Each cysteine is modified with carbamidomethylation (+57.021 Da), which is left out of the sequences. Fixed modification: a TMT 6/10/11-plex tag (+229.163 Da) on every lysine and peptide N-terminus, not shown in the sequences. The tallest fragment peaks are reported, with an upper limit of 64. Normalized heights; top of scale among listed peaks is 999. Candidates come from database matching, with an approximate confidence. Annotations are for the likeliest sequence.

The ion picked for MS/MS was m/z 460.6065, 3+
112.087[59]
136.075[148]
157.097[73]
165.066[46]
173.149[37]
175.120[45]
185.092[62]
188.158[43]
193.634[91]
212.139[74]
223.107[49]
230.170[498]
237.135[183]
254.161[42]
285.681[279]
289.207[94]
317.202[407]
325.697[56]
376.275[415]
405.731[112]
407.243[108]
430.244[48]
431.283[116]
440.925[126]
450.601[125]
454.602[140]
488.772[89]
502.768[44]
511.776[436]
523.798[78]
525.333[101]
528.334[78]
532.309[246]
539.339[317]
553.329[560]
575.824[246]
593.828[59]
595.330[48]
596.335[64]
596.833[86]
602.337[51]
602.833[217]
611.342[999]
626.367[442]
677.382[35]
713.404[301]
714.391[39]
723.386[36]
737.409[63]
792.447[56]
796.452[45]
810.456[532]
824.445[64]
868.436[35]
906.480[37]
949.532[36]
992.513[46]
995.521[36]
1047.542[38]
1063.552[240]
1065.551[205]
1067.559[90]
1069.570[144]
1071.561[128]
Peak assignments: 112.087: immonium R-17, 136.075: immonium Y, 157.097: internal-PS-28, 185.092: internal-PS, 230.170: cleaved tag, 254.161: internal-PR, 285.681: b3^2, 289.207: a1, 317.202: b1, 325.697: b4-17^2, 376.275: y1, 405.731: y5^2, 454.602: prec-18^3, 502.768: b7^2, 523.798: y7-17^2, 532.309: y7^2, 539.339: y2, 553.329: b3-17, 626.367: y3, 713.404: y4, 737.409: b5-17, 792.447: y5-18, 810.456: y5, 824.445: b6-17, 949.532: y6-17
Likeliest peptide: SPRPSSYK
Conf.: 99%
Modified residues: only the fixed ones
Theoretical neutral mass: 1378.7974 Da
Explained intensity: 52%
Species: Homo sapiens
Order taken from the database: P2-R3

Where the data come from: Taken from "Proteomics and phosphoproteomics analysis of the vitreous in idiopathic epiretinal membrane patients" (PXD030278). The sample material stems from Homo sapiens. Experimental condition: material: vitreous humor. The protein sample was treated with trypsin for digestion. Mass spectrometer: Orbitrap Exploris 480. Fragmentation method: HCD.